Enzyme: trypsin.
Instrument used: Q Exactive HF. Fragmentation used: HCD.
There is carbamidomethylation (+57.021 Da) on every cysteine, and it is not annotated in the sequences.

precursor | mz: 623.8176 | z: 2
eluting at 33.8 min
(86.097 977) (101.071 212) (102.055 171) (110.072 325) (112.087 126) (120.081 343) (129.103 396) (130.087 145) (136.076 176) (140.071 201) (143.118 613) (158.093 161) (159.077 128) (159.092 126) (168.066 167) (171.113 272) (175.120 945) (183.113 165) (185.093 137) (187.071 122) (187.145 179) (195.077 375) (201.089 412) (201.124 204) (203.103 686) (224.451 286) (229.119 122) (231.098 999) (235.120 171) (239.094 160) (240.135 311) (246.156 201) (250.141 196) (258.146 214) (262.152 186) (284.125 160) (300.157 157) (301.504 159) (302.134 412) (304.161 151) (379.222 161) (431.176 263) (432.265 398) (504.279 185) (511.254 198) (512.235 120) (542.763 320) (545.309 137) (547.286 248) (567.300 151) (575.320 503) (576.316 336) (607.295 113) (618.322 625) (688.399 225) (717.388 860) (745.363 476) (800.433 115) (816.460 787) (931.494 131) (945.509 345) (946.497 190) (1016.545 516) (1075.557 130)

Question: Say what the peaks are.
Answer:
175.120  y1 +R
262.152  y2 +S
432.265  y4 +AV
547.286  y5 +D
618.322  y6 +A
717.388  y7 +V
816.460  y8 +V
945.509  y9 +E
1016.545  y10 +A
231.098  b2 +TE
302.134  b3 +A
431.176  b4 +E
158.093  y1-NH3
284.125  b3-H2O
512.235  b5-H2O
203.103  a2
143.118  internal VA-CO
159.077  internal AD-CO
171.113  internal VA
187.071  internal AD
201.089  internal EA
201.124  internal EV-CO
229.119  internal EV
240.135  internal AVS-H2O
258.146  internal AVS
300.157  internal AEV
102.055  E immonium
112.087  R-NH3 immonium

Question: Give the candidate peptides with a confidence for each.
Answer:
* TEAEVVADAVSR 99%

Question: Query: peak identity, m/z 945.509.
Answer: The ion y9 gives the peak at m/z 945.509; it corresponds to the last 9 residues (EVVADAVSR), charge 1+.

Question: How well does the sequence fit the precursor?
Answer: With a calculated m/z of 623.8173, the error comes to +0.4 ppm.

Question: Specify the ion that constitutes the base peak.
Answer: At m/z 231.098 the ion is b2, which denotes the first 2 residues (TE), charge 1+.

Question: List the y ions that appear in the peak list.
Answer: y1, y2, y4, y5, y6, y7, y8, y9 and y10.